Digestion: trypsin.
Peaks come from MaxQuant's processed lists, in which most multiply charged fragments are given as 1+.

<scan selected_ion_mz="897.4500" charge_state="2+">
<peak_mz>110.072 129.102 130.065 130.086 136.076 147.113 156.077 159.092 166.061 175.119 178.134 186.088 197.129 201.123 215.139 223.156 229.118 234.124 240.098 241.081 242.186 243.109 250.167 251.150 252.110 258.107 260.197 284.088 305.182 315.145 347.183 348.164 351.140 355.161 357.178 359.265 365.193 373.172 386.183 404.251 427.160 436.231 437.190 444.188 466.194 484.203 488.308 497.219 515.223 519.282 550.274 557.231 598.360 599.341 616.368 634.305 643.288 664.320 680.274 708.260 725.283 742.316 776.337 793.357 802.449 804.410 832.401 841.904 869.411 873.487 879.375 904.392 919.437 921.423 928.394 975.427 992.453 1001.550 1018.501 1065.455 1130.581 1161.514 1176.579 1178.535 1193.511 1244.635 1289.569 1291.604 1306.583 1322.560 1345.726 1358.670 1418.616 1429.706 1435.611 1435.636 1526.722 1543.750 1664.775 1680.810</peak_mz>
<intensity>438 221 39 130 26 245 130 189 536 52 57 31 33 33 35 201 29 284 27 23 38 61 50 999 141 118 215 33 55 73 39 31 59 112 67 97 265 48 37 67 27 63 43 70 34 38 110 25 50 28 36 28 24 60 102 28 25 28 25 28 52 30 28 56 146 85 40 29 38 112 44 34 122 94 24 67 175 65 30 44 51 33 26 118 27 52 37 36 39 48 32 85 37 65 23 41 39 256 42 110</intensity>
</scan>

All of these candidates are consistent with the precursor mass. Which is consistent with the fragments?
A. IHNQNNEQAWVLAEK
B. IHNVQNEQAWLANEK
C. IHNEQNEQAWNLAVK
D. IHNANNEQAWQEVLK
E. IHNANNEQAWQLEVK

Choose D, IHNANNEQAWQEVLK.

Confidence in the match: almost certain
Marked peaks:
ion	m/z
H immonium	110.072
y1-H2O	129.102
y1-NH3	130.086
y1	147.113
W immonium	159.092
NA internal	186.088
EV-CO internal	201.123
a2	223.156
EV internal	229.118
EQ-H2O internal	240.098
y2-H2O	242.186
b2	251.150
HN internal	252.110
EQ internal	258.107
y2	260.197
WQ internal	315.145
b3-H2O	347.183
b3-NH3	348.164
QEV internal	357.178
y3	359.265
b3	365.193
QAW internal	386.183
b4	436.231
HNAN internal	437.190
WQE internal	444.188
y4	488.308
EQAW internal	515.223
b5	550.274
y5-H2O	598.360
y5-NH3	599.341
y5	616.368
b6	664.320
b7-NH3	776.337
b7	793.357
y6	802.449
y14-NH3 2+	832.401
y7	873.487
b8-NH3	904.392
b8	921.423
b9-NH3	975.427
b9	992.453
y8	1001.550
y9	1130.581
b10-NH3	1161.514
b10	1178.535
y10	1244.635
b11-NH3	1289.569
b11	1306.583
y11	1358.670
b12-NH3	1418.616
y12	1429.706
b12	1435.636
y13-NH3	1526.722
y13	1543.750
y14	1680.810